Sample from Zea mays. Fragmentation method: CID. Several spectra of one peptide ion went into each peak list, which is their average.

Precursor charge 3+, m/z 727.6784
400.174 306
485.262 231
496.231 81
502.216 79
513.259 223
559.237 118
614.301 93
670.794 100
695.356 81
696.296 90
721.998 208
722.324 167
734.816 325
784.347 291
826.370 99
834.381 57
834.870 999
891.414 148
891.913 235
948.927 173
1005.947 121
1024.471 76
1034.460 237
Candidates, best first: {"LGNDITVEEWLNTHGPN(deam)DR": "99%"}
Modifications: deamidation on N17
Formula: C93H141N27O34
Monoisotopic mass: 2180.0134 Da
Matched intensity: 94%
Backbone bonds with an ion: 11 of 18
Interpreted peaks: b4+ = 400.174 | a5+ = 485.262 | b5-NH3+ = 496.231 | y4+ = 502.216 | b5+ = 513.259 | y5+ = 559.237 | b6+ = 614.301 | b7-H2O+ = 695.356 | y6+ = 696.296 | parent-NH3+++ = 721.998 | parent-NH3+++ M+1 = 722.324 | y12++ = 734.816 | y13++ = 784.347 | y14++ = 834.870 | y15++ = 891.414 | y15++ M+1 = 891.913 | y16++ = 948.927 | y17++ = 1005.947 | y9+ = 1024.471 | y18++ = 1034.460